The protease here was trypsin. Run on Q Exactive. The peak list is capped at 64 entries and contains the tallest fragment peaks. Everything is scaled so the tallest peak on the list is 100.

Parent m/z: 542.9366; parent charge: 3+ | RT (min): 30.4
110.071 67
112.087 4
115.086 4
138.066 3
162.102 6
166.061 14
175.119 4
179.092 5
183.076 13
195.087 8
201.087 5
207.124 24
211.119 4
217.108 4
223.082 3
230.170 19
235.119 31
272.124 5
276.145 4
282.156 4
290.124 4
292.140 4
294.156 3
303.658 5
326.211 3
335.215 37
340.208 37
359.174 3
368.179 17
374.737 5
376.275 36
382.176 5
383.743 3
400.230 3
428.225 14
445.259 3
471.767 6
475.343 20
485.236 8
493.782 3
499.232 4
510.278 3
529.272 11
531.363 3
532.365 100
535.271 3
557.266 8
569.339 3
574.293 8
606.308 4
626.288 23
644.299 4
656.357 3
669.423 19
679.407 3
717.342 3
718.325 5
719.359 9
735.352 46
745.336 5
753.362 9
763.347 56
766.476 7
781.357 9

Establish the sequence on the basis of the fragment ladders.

Since the precursor at m/z 542.9366 has charge 3+, its neutral mass is 1625.788 Da.

y ions, from the C-terminus, starting at water plus a proton (19.018):
y1 376.275: +357.257 = K(+229.16)
y2 475.343: +99.068 = V
y3 532.365: +57.022 = G
y4 669.423: +137.058 = H
y5 766.476: +97.053 = P
Last y -> MH+ (whole peptide): 860.32 = an unresolved gap

b-ion series, N-terminus onward, starting at 1.007 (a proton):
b2 201.087: +200.080 = a mass that would fit A + E
b3 272.124: +71.037 = A
b4 428.225: +156.101 = R
b5 557.266: +129.041 = E

The complement of y 766.476 lies 304.06 from b 557.266: an unresolved gap

Partial sequence: [gap 200.080]ARE[gap 304.06]PHGVK(tmt).

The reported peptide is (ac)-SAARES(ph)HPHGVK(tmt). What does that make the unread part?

(ac)-SA weighs 200.080, for the gap of 200.080.
S(ph)H weighs 304.057, for the gap of 304.06.
Total: 1625.788 Da calculated, 1625.788 Da from the precursor.

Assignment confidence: very strong, 99%
Labelled peaks: 110.07 H immonium, 112.09 R-NH3 immonium, 183.08 b2-H2O, 195.09 int HG, 201.09 b2, 207.12 int HP-CO, 230.17 intact tag, 235.12 int HP, 272.12 b3, 292.14 int PHG, 294.16 int HGV, 335.22 y4^2, 376.28 y1, 382.18 b7-H3PO4^2, 383.74 y5^2, 400.23 a4, 428.23 b4, 475.34 y2, 499.23 b9-H3PO4^2, 510.28 prec-H3PO4^3, 529.27 a5, 532.37 y3, 557.27 b5, 626.29 b6-H3PO4, 669.42 y4, 763.35 b7-H3PO4, 766.48 y5